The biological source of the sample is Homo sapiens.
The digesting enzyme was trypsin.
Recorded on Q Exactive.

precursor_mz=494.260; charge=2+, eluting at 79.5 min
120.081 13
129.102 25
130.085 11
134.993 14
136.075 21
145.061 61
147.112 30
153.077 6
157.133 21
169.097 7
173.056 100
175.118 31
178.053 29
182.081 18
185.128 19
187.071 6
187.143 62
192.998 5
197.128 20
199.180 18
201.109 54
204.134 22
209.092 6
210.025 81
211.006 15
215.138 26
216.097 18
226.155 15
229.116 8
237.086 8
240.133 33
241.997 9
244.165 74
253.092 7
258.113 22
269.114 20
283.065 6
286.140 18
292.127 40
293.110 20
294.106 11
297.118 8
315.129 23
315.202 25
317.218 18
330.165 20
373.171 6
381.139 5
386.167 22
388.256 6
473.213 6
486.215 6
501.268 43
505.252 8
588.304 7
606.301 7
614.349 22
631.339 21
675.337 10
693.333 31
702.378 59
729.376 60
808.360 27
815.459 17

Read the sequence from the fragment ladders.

The precursor sits at m/z 494.260 with charge 2+, so the neutral mass is 986.505 Da.

Take water plus a proton (19.018) as the start and read the y series from the C-terminus:
y1 147.112: +128.094 = K
y2 204.134: +57.022 = G
y3 317.218: +113.084 = L/I
y4 388.256: +71.038 = A
y6 631.339: +243.083 = possibly D + Q, or E + N, or G + W (order not shown)
y7 702.378: +71.039 = A
y8 815.459: +113.081 = L/I
Spacing between the final y ion and MH+: 172.05 = possibly D + G (order not shown)

b series, N-terminal residue first, counted from a proton (1.007):
b? 173.056: +172.049 = possibly D + G (order not shown)
b? 286.140: +113.084 = L/I
b? 486.215: +200.075 = possibly A + E (order not shown)

b 486.215 plus y 631.339 differs from the neutral mass plus two protons by 129.03 = E
b 486.215 plus y 388.256 differs from the neutral mass plus two protons by 114.05 = N

Sequence with mass gaps: <172.049>LAENALGK. L = Leu or Ile.

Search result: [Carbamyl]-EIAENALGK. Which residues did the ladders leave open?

[Carbamyl]-E accounts for the 172.049 gap (calc. 172.048).
Total: 986.503 Da calculated, 986.505 Da from the precursor.

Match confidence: 90%
Annotation: y1 147.112, y2 204.134, y3 317.218, y4 388.256, y6 631.339, y7 702.378, y8 815.459, b1 173.056, b2 286.140, b4 486.215, y1-H2O 129.102, y1-NH3 130.085, a1 145.061, int(AEN-H2O) 297.118, int(AEN) 315.129, int(AENA) 386.167